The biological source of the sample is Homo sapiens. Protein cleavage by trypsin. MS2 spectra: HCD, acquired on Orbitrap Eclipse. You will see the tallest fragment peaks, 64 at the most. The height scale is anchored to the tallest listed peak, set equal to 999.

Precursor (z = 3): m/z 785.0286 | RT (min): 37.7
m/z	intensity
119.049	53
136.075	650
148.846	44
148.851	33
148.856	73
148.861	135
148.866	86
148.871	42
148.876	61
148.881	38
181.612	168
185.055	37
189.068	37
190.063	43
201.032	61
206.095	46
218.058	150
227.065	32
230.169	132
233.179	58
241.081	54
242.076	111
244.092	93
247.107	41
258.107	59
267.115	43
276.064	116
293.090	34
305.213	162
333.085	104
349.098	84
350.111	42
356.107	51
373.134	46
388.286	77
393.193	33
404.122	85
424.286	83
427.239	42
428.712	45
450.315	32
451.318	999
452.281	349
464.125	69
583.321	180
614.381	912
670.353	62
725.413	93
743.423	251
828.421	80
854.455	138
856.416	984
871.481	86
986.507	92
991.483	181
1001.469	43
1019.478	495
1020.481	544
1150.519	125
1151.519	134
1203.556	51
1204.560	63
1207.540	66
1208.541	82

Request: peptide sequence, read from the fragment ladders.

With a charge of 3+, the precursor at m/z 785.0286 amounts to 2352.064 Da as a neutral molecule.

Series: y; read from: C-terminus; start: water plus a proton (19.018):
y1 451.318: +432.300 = K(+304.21)
y2 614.381: +163.063 = Y
y3 743.423: +129.042 = E
y4 871.481: +128.058 = Q
y5 986.507: +115.026 = D
y7 1203.556: +217.049 = tentatively C(+57.02) + G, order unknown
Delta mass, final y ion to intact peptide (MH+): 1149.52 = an unresolved gap

Beginning at a proton (1.007), read the b ions from the N-terminus:
b1 452.281: +451.274 = F with the terminal +304.21
b2 583.321: +131.040 = M
b3 670.353: +87.032 = S
b ion 856.416: +186.063 = tentatively W, or A + D, or E + G, order unknown
b ion 1019.478: +163.062 = Y
b ion 1150.519: +131.041 = M
b ion 1207.540: +57.021 = G

Between the cleavages of b 1207.540 and y 986.507, by the precursor mass: 160.03 = C(+57.02)

So far the sequence reads [TMTpro]-FMS{186.063}YMGC[Carbamidomethyl]DQEYK[TMTpro], with masses in place of the unread parts.

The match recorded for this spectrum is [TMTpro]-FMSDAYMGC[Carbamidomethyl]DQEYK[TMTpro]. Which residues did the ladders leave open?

186.063: DA, 186.064 by calculation
The whole peptide comes to 2352.072 Da, against 2352.064 measured.

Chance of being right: 99%
Explained peaks: 451.318 (y1), 856.416 (b5), 614.381 (y2), 136.075 (immonium Y), 1020.481 (b6 13C), 1019.478 (b6), 452.281 (b1), 743.423 (y3), 991.483 (a6), 583.321 (b2), 305.213 (whole tag), 218.058 (GC[Carbamidomethyl] internal), 854.455 (y4-NH3), 1151.519 (b7 13C), 1150.519 (b7), 276.064 (C[Carbamidomethyl]D internal), 333.085 (GC[Carbamidomethyl]D internal), 725.413 (y3-H2O), 244.092 (DQ internal), 986.507 (y5), 871.481 (y4), 404.122 (C[Carbamidomethyl]DQ internal), 349.098 (MGC[Carbamidomethyl] internal), 424.286 (a1), 1208.541 (b8 13C), 828.421 (a5), 464.125 (MGC[Carbamidomethyl]D internal), 1207.540 (b8), 1204.560 (y7 13C), 670.353 (b3), 258.107 (QE internal), 1203.556 (y7), 373.134 (DQE internal), 1001.469 (b6-H2O), 190.063 (GC[Carbamidomethyl]-CO internal), 427.239 (y4-H2O^2+), 189.068 (MG internal)